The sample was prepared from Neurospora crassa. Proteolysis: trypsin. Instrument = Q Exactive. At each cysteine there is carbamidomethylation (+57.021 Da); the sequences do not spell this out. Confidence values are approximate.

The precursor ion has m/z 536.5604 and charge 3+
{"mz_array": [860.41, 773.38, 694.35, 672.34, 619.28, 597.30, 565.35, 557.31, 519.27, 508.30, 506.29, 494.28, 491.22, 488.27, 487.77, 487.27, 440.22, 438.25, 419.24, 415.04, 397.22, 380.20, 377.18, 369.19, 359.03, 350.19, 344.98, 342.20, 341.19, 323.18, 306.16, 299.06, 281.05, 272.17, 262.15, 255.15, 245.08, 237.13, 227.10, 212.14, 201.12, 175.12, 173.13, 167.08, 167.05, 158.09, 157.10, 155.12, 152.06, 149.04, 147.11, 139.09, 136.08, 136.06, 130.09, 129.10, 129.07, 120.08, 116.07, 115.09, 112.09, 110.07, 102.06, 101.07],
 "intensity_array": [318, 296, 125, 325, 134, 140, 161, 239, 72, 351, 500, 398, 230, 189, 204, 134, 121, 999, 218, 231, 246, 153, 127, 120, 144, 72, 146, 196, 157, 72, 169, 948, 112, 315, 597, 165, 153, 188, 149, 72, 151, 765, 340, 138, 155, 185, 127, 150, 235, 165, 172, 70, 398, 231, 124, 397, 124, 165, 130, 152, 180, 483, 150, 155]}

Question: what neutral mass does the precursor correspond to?
The calculation (m/z − 1.00728) × 3 returns 1606.659 Da.

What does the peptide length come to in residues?
14 residues in total.

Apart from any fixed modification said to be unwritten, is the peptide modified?
Yes. Reportable: phosphorylation on S3.

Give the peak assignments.
y1 (175.12), y2 (262.15), y3 (377.18), y4 (491.22), y6 (619.28), b2 (237.13), y1-NH3 (158.09), b3-H3PO4 (306.16), b4-H3PO4 (419.24), imm E (102.06), imm H (110.07), imm R-NH3 (112.09)

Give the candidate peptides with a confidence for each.
1) VHS(ph)ILDEDGANDSR - 0.99

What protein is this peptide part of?
Calcium permease (NCU05360, Q1K8L3), residues 170 to 183.

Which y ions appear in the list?
y1, y2, y3, y4 and y6.